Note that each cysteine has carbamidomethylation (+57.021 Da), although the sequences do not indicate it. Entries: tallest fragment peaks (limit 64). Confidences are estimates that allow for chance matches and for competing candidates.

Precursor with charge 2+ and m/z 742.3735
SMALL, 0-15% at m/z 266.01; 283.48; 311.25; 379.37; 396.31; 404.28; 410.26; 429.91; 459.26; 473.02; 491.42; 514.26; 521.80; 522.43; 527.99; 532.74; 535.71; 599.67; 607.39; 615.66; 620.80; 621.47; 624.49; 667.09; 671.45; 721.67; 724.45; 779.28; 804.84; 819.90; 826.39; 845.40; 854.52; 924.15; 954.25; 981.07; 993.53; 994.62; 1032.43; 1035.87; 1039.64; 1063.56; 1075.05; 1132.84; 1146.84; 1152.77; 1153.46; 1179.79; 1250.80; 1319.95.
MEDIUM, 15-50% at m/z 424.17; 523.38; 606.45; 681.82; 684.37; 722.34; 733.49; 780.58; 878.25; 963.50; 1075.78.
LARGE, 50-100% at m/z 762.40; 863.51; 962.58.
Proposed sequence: GIS[Phospho]AIVTGVDSVASK
Posterior probability: 99%
Theoretical neutral mass: 1482.7331 Da
Residues the ladder does not order: G1-S3, S14-K15
Interpreted peaks: b4-H3PO4 311.25; y4 404.28; b5-H3PO4 424.17; y5 491.42; b5 522.43; b6-H3PO4 523.38; y6 606.45; y6 isotope 607.39; b6 621.47; b7-H3PO4 624.49; b7 722.34; parent-H2O++ 733.49; y8 762.40; b8 779.28; b9-H3PO4 780.58; y9-H2O 845.40; y9 863.51; b9 878.25; y10 962.58; y10 isotope 963.50; b10 993.53; b10 isotope 994.62; y11 1075.78; y12 1146.84; b13-H3PO4 1152.77; b12 1179.79; b13 1250.80

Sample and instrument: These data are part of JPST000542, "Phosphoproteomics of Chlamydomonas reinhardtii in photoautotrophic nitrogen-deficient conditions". Experimental condition: organism: Chlamydomonas reinhardtii; material: cells; genotype: tar1-1 mutant; medium: photoautotrophic, nitrogen-deficient, air with 5% CO2. The enzyme used for digestion was trypsin. Instrument of acquisition: LTQ Orbitrap. The fragment scans are low resolution (about ±0.5 m/z).